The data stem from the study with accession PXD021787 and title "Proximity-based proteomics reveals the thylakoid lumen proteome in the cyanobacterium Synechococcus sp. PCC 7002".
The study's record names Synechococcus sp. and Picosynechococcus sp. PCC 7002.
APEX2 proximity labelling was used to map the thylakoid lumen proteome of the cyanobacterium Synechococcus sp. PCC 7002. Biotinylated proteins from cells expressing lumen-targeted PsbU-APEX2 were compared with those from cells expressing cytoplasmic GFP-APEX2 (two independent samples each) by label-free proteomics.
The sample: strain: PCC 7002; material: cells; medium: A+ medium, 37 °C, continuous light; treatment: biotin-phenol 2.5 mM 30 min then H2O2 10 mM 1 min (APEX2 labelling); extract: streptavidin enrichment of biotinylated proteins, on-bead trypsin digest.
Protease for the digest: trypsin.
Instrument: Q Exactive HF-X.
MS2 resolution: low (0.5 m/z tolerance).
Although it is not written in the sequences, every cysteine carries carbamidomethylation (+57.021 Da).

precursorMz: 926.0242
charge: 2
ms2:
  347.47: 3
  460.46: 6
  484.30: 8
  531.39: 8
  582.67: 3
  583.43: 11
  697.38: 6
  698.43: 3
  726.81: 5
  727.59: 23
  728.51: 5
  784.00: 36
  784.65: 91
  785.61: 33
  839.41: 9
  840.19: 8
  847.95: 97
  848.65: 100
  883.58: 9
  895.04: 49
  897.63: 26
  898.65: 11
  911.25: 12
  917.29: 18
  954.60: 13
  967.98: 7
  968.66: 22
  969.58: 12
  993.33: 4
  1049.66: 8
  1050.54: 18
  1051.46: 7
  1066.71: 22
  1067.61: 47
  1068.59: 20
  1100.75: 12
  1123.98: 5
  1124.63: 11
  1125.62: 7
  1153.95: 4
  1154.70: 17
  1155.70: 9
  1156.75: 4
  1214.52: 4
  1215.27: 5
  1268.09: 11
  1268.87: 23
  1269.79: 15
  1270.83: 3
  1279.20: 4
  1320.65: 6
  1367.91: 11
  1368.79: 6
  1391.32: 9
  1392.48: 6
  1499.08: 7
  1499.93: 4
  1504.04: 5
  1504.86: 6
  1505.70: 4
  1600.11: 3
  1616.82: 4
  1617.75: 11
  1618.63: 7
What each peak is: 347.47 y3+, 460.46 y4+, 531.39 y5+, 727.59 y7+, 784.65 y8+, 897.63 y9+, 968.66 y10+, 1154.70 y12+, 1268.87 y13+, 1367.91 y14+, 1499.08 y15+, 847.95 y17++, 484.30 b5+, 583.43 b6+, 697.38 b7+, 883.58 b9+, 954.60 b10+, 1067.61 b11+, 1124.63 b12+, 1320.65 b14+, 1504.86 b16+, 1617.75 b17+, 1049.66 b11-H2O+, 1050.54 b11-NH3+, 1600.11 b17-H2O+, 917.29 p-H2O++, 698.43 b7+ M+1, 728.51 y7+ M+1, 785.61 y8+ M+1, 898.65 y9+ M+1, 969.58 y10+ M+1, 1051.46 b11-NH3+ M+1, 1068.59 b11+ M+1, 1125.62 b12+ M+1, 1155.70 y12+ M+1, 1269.79 y13+ M+1, 1368.79 y14+ M+1, 1499.93 y15+ M+1, 1505.70 b16+ M+1, 1618.63 b17+ M+1
Leading candidate: GVPVMVNGEALGPVALISK
ID confidence: 99%
Other possibilities: none found
Formula: C83H143N21O24S; Precursor error: +0.2 ppm; Matched intensity: 66%; Bond coverage: 13 of 18; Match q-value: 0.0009; Source protein: Argininosuccinate synthase (argG, B1XN65); Precursor neutral mass: 1850.034 Da; Residues the ladder does not order: G1-V2, P3-V4, G8-E9, P13-V14, S18-K19